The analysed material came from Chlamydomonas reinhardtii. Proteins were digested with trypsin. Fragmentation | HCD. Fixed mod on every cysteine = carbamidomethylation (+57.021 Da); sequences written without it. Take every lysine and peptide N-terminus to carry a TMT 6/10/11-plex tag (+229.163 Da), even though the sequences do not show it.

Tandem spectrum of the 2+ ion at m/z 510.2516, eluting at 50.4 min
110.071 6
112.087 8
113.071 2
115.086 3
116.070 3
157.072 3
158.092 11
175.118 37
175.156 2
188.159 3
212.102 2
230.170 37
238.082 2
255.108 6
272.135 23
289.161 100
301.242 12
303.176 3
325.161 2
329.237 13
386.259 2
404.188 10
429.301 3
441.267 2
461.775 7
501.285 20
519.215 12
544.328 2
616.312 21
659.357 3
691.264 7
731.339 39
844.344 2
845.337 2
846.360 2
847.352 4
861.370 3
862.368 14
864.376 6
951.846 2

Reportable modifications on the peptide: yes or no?
Negative.

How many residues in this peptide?
Its length is 7 residues.

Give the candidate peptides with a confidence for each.
VGDDDNR
P(correct): 99%
Competing matches: -

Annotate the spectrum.
R-NH3 immonium 112.087, y(1)-NH3 158.092, y(1) 175.118, intact tag 230.170, y(2)-NH3 272.135, y(2) 289.161, a(1) 301.242, b(1) 329.237, b(2) 386.259, y(3) 404.188, b(3) 501.285, y(4) 519.215, b(4) 616.312, y(6) 691.264, b(5) 731.339

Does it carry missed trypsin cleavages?
None were missed.

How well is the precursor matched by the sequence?
We calculate m/z 510.2514, so the error is +0.4 ppm.

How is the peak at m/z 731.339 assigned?
Ion: b(5). m/z: 731.339. Corresponds to the first 5 residues (VGDDD), charge 1+.

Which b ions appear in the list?
b1, b2, b3, b4 and b5.